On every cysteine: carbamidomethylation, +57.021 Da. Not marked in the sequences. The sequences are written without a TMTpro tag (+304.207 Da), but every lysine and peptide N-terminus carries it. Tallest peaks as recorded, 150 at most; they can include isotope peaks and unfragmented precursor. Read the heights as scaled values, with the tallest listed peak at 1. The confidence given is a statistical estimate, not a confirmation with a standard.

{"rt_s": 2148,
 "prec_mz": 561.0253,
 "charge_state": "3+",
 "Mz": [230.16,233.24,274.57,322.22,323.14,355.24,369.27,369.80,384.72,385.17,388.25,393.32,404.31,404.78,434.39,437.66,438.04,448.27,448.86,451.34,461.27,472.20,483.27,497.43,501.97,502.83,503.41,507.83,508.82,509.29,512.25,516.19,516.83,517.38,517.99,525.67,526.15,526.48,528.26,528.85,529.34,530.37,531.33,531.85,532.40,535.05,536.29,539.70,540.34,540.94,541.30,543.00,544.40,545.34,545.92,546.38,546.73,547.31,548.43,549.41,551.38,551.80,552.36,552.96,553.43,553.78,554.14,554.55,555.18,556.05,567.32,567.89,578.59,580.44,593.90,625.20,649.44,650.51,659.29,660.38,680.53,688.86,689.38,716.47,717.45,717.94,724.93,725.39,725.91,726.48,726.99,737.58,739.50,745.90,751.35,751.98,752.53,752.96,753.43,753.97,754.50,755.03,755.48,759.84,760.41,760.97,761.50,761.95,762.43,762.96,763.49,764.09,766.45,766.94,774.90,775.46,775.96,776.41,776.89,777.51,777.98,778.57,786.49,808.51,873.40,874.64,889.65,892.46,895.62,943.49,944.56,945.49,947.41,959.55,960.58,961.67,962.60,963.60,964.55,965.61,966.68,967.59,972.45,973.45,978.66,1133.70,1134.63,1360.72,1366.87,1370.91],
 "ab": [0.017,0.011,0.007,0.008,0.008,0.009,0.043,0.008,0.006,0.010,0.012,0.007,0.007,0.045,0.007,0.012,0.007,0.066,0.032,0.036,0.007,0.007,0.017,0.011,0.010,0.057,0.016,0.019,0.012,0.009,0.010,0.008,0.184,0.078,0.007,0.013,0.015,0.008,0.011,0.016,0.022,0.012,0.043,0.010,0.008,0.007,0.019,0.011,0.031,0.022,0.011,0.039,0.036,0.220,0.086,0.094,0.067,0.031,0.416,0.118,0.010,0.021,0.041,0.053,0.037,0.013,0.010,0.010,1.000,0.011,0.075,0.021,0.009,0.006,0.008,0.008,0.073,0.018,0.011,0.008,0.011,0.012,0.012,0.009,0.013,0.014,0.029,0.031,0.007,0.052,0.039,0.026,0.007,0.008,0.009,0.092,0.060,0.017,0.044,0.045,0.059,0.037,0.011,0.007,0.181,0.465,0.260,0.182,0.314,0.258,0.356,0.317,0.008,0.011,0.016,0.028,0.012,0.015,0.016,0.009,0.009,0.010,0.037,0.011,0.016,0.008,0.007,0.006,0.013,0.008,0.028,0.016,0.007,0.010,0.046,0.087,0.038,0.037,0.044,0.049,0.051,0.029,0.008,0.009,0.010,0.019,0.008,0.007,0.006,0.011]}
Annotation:
369.27: b1^2
404.78: b2^2
448.27: b3^2
451.34: y1
516.83: b4^2
531.33: y2-NH3
548.43: y2
549.41: y2 M+1
555.18: prec-H2O^3
567.32: b5^2
649.44: y3
650.51: y3 M+1
737.58: b1
786.49: y4
944.56: y6
945.49: y6 M+1
Likeliest peptide: KASHTPK (98%)
Modifications: only the fixed ones
Molecular formula: C57[13C]21H132N14[15N]6O19
Mass error: +2.2 ppm
Intensity explained: 30%
Cleavages seen: 6 of 6
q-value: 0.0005
From protein: Ribosomal L1 domain-containing protein 1 (RSL1D1, O76021)
Position in protein: 472-478
Organism: Homo sapiens

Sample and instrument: Material from Homo sapiens was analysed. Sample conditions: material: cultured cells; mixed conditions: mesothelioma patient-derived cell lines 7T, 8T, 13T and healthy primary control cells. The sample was digested using trypsin. The mass spectrometer used was Orbitrap Fusion Lumos, with CID as the fragmentation method. Expect fragment mass errors of up to 0.5 m/z.